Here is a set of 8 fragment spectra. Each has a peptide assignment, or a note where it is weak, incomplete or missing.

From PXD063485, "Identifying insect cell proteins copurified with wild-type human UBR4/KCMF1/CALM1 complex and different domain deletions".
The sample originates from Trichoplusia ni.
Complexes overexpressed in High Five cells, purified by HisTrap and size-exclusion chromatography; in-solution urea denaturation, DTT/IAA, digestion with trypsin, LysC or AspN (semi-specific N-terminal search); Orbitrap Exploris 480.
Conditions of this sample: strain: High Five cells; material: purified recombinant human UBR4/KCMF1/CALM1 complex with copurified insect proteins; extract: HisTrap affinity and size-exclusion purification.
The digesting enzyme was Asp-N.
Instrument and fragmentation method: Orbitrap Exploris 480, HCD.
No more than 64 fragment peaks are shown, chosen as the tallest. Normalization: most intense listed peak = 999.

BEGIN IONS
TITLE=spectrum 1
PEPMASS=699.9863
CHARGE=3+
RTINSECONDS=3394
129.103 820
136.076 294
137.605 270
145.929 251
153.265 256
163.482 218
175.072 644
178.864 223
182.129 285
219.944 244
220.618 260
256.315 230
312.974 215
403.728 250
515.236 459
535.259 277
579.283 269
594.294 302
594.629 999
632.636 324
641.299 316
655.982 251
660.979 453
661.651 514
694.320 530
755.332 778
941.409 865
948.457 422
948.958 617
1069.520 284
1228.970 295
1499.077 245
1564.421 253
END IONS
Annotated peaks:
755.332: y5
941.409: y6
1069.520: y7
535.259: y7^2+
641.299: y9^2+
594.294: y14^3+
948.457: y15^2+
661.651: y16^3+
515.236: b10^2+
579.283: b11^2+
175.072: a2
694.320: parent-17^3+
136.076: Imm-Y
948.958: y15^2+ M+1
Suggested sequence: DSN[+0.9840]GARKSPDKWC[+57.0215]RYWA
Reliability: 80%
Competing matches: none

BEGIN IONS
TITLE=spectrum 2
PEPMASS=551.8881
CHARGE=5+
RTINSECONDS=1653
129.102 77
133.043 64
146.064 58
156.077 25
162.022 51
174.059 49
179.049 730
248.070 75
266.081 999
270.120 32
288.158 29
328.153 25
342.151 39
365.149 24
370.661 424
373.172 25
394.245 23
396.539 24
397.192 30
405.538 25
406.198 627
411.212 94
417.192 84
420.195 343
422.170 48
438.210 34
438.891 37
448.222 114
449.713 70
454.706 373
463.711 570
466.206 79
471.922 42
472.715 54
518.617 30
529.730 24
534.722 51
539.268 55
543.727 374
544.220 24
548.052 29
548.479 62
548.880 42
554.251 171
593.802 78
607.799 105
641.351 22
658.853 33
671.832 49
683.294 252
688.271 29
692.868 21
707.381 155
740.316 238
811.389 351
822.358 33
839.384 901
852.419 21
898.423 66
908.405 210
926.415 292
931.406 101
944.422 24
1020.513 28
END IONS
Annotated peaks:
270.120: y2
438.210: y4
1020.513: y9
658.853: y12^2+
707.381: y13^2+
471.922: y13^3+
852.419: b7
539.268: b9^2+
607.799: b10^2+
405.538: b10^3+
671.832: b11^2+
448.222: b11^3+
548.479: parent-17^5+
Suggested sequence: DRKPPEEPQHQPPAKPEKVEPAHN
Reliability: 75%
Competing matches: none

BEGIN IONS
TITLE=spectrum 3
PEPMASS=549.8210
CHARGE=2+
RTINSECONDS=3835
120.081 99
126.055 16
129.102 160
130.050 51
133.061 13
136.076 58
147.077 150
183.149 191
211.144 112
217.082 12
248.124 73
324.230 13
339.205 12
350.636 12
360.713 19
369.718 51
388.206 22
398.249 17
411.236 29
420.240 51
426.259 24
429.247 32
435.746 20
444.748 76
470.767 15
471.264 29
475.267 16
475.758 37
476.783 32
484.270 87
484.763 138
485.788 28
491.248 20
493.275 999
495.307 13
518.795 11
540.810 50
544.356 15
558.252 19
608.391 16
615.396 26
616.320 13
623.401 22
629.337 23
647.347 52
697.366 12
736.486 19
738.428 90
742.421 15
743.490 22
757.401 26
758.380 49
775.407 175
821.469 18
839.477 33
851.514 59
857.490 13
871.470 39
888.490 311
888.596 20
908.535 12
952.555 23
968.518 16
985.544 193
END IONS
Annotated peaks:
147.077: y1
248.124: y2
491.248: y4
647.347: y5
775.407: y6
388.206: y6^2+
888.490: y7
444.748: y7^2+
985.544: y8
493.275: y8^2+
211.144: b2
324.230: b3
608.391: b5
736.486: b6
851.514: b7
426.259: b7^2+
952.555: b8
476.783: b8^2+
130.050: y1-17
629.337: y5-18
757.401: y6-18
758.380: y6-17
871.470: y7-17
435.746: y7-18^2+
968.518: y8-17
484.270: y8-18^2+
484.763: y8-17^2+
183.149: a2
540.810: parent-18^2+
217.082: DT internal
339.205: PLQ internal
398.249: LQR internal
495.307: PLQR internal
623.401: PLQRK internal
738.428: PLQRKD internal
Suggested sequence: LPLQRKDTQ
Reliability: 90%
Competing matches: none
Mass error: +7.4 ppm; Protein's organism: Trichoplusia ni

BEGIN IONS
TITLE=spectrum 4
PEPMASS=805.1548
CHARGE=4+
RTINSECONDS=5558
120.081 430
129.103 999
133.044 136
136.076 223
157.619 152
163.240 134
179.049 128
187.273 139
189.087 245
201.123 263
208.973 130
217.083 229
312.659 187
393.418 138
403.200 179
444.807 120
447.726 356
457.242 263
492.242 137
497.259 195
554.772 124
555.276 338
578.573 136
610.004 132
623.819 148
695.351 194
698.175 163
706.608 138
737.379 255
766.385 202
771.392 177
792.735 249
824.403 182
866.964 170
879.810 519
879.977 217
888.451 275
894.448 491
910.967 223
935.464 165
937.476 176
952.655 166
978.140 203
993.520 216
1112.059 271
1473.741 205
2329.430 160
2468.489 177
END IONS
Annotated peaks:
457.242: y4
1473.741: y15
910.967: y18^2+
1112.059: y22^2+
888.451: y28^3+
217.083: b2
312.659: b6^2+
695.351: b7
766.385: b8
894.448: b10
447.726: b10^2+
993.520: b11
497.259: b11^2+
554.772: b12^2+
403.200: b9-18^2+
935.464: b20-17^2+
189.087: a2
120.081: Imm-F
555.276: b12^2+ M+1
Suggested sequence: DTAKHAAAGAVDTSVSFLGSAKDSVAN[+0.9840]SVHSTL selected as M+2
Reliability: 70%
Competing matches: DTAKHAAAGAVDTSVSFLGSAKDSVANSVHSTL selected as M+3 - 20%
Protein's organism: Trichoplusia ni

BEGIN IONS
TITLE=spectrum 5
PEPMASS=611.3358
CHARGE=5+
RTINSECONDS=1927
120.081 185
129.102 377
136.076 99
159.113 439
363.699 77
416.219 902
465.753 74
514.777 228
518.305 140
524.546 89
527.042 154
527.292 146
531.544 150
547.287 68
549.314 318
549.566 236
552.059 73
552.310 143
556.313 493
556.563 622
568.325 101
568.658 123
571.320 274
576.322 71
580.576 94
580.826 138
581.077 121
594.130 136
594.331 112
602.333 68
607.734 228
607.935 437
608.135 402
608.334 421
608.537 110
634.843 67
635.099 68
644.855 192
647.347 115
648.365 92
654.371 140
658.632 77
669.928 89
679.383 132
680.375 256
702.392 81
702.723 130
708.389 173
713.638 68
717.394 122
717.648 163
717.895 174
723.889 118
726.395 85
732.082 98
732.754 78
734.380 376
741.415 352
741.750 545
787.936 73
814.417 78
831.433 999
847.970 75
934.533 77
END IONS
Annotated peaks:
518.305: y4
647.347: y5
734.380: y6
831.433: y7
416.219: y7^2+
465.753: y8^2+
547.287: y9^2+
514.777: b9^2+
571.320: b10^2+
644.855: b11^2+
680.375: b12^2+
723.889: b13^2+
787.936: b14^2+
568.325: b15^3+
708.389: b18^3+
741.415: b19^3+
602.333: y10-18^2+
159.113: a2
607.734: parent-18^5+
607.935: parent-17^5+
120.081: Imm-F
136.076: Imm-Y
568.658: b15^3+ M+1
608.135: parent-17^5+ M+1
608.334: parent-17^5+ M+2
608.537: parent-17^5+ M+3
741.750: b19^3+ M+1
Suggested sequence: SVKRKQGEDIFASKKEKYVPSEQRKS
Reliability: 99%
Competing matches: none
Mass error: -1.3 ppm; Protein's organism: Trichoplusia ni

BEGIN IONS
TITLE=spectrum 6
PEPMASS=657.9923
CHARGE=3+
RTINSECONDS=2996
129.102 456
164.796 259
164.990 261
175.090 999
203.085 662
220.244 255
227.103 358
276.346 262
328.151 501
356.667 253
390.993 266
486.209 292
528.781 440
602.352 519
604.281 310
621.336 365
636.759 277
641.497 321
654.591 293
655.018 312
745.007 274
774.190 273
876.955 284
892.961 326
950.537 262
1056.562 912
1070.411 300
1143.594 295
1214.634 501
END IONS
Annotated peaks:
602.352: y5
1056.562: y9
528.781: y9^2+
1143.594: y10
1214.634: y11
203.085: b2
129.102: y1-18
175.090: a2
328.151: PET internal
Suggested sequence: MAEPETVASPVEEPETKK
Reliability: 90%
Competing matches: none
Mass error: +2.2 ppm; Protein's organism: Trichoplusia ni

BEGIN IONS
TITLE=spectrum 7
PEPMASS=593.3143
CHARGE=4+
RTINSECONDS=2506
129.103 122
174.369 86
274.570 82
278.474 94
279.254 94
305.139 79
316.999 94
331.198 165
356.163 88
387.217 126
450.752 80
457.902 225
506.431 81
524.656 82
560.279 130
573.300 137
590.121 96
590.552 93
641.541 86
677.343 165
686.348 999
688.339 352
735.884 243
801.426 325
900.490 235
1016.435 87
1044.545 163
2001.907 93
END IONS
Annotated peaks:
331.198: y3
1044.545: y10
573.300: y11^2+
686.348: y13^2+
457.902: y13^3+
735.884: y14^2+
560.279: b5
688.339: b6
801.426: b7
900.490: b8
450.752: b8^2+
129.103: y1-18
677.343: y13-18^2+
Suggested sequence: TRSSQQLVVPETPQRSSGTPSK
Reliability: 90%
Competing matches: none
Mass error: -0.8 ppm; Protein's organism: Trichoplusia ni

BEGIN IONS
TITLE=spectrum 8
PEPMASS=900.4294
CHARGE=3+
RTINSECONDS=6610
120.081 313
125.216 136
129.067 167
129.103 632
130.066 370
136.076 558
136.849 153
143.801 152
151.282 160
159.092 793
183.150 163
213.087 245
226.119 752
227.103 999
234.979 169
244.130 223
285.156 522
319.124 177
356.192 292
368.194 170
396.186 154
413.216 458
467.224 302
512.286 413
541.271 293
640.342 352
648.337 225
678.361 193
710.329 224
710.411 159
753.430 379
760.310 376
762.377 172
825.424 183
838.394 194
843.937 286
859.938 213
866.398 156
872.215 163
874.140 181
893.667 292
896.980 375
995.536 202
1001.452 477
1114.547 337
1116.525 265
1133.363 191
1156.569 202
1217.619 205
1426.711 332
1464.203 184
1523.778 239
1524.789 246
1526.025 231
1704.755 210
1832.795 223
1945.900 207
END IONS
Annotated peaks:
244.130: y2
1116.525: y9
1704.755: y13
285.156: b3
356.192: b4
413.216: b5
512.286: b6
640.342: b7
753.430: b8
995.536: b11
226.119: y2-18
227.103: y2-17
396.186: b5-17
129.103: a2
136.076: Imm-Y
159.092: Imm-W
Suggested sequence: VGQAGVQIGNAC[+57.0215]WELYC[+57.0215]LEHGIQP
Reliability: 90%
Competing matches: none
Mass error: +1.2 ppm; Protein's organism: Trichoplusia ni